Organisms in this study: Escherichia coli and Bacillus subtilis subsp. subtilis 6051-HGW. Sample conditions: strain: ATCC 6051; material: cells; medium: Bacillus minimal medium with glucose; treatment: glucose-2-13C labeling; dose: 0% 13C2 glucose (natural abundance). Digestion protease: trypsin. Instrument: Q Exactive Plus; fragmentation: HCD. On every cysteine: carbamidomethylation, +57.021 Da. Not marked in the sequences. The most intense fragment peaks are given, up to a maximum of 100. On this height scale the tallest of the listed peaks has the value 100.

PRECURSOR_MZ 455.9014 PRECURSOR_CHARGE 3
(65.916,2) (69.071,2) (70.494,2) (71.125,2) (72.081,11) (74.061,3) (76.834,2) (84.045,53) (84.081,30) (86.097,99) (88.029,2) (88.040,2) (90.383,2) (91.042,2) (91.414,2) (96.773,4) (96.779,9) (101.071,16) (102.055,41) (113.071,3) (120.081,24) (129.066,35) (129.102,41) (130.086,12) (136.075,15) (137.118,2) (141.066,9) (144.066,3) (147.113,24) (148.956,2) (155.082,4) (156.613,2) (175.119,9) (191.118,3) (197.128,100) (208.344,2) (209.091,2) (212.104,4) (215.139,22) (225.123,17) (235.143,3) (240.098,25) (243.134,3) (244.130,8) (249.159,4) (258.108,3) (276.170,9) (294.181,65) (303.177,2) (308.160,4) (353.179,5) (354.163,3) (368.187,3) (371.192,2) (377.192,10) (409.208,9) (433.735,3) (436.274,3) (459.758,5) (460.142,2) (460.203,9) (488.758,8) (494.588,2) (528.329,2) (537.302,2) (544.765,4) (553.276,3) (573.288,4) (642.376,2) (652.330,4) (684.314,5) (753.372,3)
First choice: ELEQLTDKDFK [secure, 99%]
Mods: none; Chemical formula: C60H96N14O22; Calculated monoisotopic mass: 1364.6824 Da; Intensity explained: 67%; Bond coverage: 8 of 10; Precursor neutral mass: 1364.682 Da; Order taken from the database: E1-L2, E3-Q4
Matched peaks: 74.06 y1^2, 84.05 immonium E-18, 84.08 immonium K-17, 86.10 immonium L/I, 88.04 immonium D, 101.07 immonium Q, 102.06 a1, 120.08 immonium F, 129.10 y1-18, 130.09 y1-17, 147.11 y1, 215.14 a2, 225.12 b2-18, 240.10 int(EQ-18), 243.13 b2, 244.13 int(DK), 258.11 int(EQ), 276.17 y2-18, 294.18 y2, 353.18 int(LEQ-18), 354.16 b3-18, 368.19 y6-18^2, 371.19 int(LEQ), 377.19 y6^2, 409.21 y3, 433.74 y7^2, 460.20 int(TDKD), 488.76 y8-18^2, 537.30 y4, 553.28 y9-18^2, 652.33 y5, 753.37 y6